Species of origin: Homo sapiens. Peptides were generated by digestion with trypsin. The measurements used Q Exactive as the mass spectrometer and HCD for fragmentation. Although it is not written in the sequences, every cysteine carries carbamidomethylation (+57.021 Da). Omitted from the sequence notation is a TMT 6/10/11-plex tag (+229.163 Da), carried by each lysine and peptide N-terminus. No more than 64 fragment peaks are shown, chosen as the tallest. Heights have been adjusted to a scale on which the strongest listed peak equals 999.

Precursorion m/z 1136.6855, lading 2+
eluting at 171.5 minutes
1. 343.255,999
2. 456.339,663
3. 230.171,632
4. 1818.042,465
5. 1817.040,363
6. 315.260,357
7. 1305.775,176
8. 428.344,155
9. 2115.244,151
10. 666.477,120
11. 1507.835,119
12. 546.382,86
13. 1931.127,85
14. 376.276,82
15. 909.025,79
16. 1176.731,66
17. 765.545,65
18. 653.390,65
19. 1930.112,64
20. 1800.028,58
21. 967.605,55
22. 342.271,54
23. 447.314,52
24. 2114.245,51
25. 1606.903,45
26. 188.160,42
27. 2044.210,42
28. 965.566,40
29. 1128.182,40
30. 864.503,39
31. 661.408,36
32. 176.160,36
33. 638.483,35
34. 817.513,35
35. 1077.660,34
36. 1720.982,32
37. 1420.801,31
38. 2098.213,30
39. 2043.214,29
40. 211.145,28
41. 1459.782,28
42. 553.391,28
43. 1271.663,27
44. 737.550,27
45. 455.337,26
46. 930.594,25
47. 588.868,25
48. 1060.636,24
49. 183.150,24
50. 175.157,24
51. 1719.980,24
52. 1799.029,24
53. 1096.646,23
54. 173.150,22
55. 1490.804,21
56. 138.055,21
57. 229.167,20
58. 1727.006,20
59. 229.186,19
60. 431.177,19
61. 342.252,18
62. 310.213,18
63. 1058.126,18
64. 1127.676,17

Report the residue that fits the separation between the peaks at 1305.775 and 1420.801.
Here the gap is 115.026, a match for aspartate (D) with its residue mass of 115.027.

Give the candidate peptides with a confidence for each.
{"LLPLVSDEVFIRDVAK": "99%"}

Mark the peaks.
183.150 = int. LP-CO, 211.145 = int. LP, 230.171 = tag ion, 310.213 = int. PLV, 315.260 = a1, 343.255 = b1, 376.276 = y1, 428.344 = a2, 431.177 = int. VSDE, 447.314 = y2, 456.339 = b2, 546.382 = y3, 553.391 = b3, 588.868 = y8++, 638.483 = a4, 653.390 = y9++, 661.408 = y4, 666.477 = b4, 737.550 = a5, 765.545 = b5, 817.513 = y5, 909.025 = y14++, 930.594 = y6, 965.566 = y15++, 967.605 = b7, 1060.636 = y7-NH3, 1077.660 = y7, 1096.646 = b8, 1127.676 = p-H2O++, 1128.182 = p-NH3++, 1176.731 = y8, 1305.775 = y9, 1420.801 = y10, 1490.804 = y11-NH3, 1507.835 = y11, 1606.903 = y12, 1719.980 = y13, 1720.982 = y13 isotope, 1727.006 = b13, 1799.029 = y14-H2O, 1800.028 = y14-NH3, 1817.040 = y14, 1818.042 = y14 isotope, 1930.112 = y15, 1931.127 = y15 isotope

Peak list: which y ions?
y1, y2, y3, y4, y5, y6, y7, y8, y9, y10, y11, y12, y13, y14 and y15.

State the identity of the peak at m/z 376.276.
Peak m/z 376.276 -> y1: the last residue (K), charge 1+.

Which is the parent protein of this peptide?
Glycogen phosphorylase, brain form (PYGB, P11216), residues 522 to 537.

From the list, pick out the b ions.
b1, b2, b3, b4, b5, b7, b8 and b13.